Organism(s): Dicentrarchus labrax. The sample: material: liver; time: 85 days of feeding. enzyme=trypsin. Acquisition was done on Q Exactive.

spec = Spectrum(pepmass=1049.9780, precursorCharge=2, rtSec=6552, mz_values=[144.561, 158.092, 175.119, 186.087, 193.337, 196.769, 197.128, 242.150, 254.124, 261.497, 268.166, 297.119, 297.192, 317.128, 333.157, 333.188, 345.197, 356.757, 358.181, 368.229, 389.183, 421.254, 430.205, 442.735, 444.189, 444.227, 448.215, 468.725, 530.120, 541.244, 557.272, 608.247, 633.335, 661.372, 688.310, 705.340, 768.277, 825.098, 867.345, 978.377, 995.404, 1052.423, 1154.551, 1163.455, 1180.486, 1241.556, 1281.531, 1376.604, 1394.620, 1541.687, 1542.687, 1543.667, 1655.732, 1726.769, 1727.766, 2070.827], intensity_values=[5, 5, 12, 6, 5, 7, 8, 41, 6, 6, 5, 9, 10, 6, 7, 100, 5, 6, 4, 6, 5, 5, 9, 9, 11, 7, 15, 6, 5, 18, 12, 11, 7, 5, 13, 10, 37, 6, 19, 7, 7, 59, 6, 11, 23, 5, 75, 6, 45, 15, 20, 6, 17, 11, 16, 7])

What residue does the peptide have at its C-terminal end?
Residue: arginine (R).

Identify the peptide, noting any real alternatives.
GALMANFLTQGQVC[+57.0215]C[+57.0215]N[+0.9840]GTR - 0.99

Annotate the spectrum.
ion	m/z
y1	175.119
y3	333.188
y4	448.215
y5	608.247
y6	768.277
y7	867.345
y8	995.404
y9	1052.423
y10	1180.486
y11	1281.531
y12	1394.620
y13	1541.687
y14	1655.732
y15	1726.769
b3	242.150
b5	444.227
b7	705.340
y1-17	158.092
y4-18	430.205
y8-17	978.377
y10-17	1163.455
y12-18	1376.604
b6-17	541.244
b7-17	688.310
internal AN	186.087
internal MAN	317.128
internal ANF	333.157
y13 isotope	1542.687
y15 isotope	1727.766

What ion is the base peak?
For m/z 333.188, the assignment is y3: the last 3 residues (GTR), charge 1+.

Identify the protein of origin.
Aldehyde dehydrogenase 9 family, member A1a, tandem duplicate 2 (LOC127350611, A0A8P4JYZ5), residues 327 to 345.

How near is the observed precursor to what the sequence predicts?
The m/z should be 1049.9770 in theory, so the error is +1.0 ppm.

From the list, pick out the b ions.
b3, b5 and b7.